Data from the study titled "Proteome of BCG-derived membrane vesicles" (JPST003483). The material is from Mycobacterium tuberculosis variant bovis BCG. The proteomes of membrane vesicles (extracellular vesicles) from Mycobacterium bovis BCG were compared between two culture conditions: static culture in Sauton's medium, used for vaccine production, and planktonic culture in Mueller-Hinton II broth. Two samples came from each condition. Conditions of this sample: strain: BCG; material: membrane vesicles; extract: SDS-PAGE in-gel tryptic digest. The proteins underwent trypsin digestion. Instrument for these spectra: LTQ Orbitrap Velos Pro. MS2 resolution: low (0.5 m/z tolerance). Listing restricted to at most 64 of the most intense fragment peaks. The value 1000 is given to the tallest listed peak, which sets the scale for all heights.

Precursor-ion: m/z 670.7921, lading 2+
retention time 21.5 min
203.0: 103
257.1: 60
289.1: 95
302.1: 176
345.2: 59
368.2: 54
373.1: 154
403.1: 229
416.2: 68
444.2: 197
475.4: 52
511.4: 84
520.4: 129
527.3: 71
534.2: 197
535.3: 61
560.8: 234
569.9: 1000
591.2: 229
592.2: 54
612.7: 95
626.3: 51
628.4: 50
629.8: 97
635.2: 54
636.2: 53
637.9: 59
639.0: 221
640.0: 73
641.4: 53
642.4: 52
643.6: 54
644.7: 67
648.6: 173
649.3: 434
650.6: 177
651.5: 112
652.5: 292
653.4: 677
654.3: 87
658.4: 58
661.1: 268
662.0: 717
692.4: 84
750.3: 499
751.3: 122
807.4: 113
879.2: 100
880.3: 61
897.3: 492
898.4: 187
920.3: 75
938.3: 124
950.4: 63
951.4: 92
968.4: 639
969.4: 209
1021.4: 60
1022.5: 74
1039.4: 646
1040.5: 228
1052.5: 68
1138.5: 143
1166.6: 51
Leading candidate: AMVAAM[Oxidation]TDMNNR
Assignment confidence: confident, 99%
Not ruled out: none
Molecular formula: C51H89N17O19S3
Calculated mass: 1339.5683 Da
Share of listed intensity explained: 71%
Bonds covered: 10 of 11
Order taken from the database: N11-R12
Fragment ions: 569.9 (y10^2) | 662.0 (precursor-H2O^2) | 1039.4 (y9) | 968.4 (y8) | 750.3 (y6) | 897.3 (y7) | 649.3 (y5) | 560.8 (y10-H2O^2) | 403.1 (y3) | 591.2 (b6) | 1040.5 (y9 isotope) | 969.4 (y8 isotope) | 534.2 (y4) | 444.2 (b5) | 898.4 (y7 isotope) | 302.1 (b3) | 373.1 (b4) | 1138.5 (y10) | 520.4 (y9^2) | 938.3 (b9) | 751.3 (y6 isotope) | 807.4 (b8) | 203.0 (b2) | 879.2 (y7-H2O) | 289.1 (y2) | 692.4 (b7) | 920.3 (b9-H2O) | 1022.5 (y9-NH3) | 416.2 (a5) | 950.4 (y8-H2O) | 535.3 (y4 isotope) | 1021.4 (y9-H2O) | 345.2 (a4) | 635.2 (y11^2) | 592.2 (b6 isotope) | 626.3 (y11-H2O^2)